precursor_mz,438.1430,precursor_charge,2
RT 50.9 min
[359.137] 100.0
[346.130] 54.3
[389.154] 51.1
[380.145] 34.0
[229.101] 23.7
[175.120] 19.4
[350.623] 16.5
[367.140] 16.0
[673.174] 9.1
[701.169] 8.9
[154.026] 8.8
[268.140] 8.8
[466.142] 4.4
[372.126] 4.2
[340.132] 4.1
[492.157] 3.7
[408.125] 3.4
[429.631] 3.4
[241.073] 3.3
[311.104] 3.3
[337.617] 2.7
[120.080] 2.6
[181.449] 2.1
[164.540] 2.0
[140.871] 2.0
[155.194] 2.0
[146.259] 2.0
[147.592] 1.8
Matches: no reliable match
Neutral mass: 874.271 Da

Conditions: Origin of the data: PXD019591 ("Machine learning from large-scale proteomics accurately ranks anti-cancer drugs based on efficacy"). Sample origin: Homo sapiens. Conditions of this sample: material: cancer cell line. The enzyme used for digestion was trypsin. The data come from Q Exactive Plus.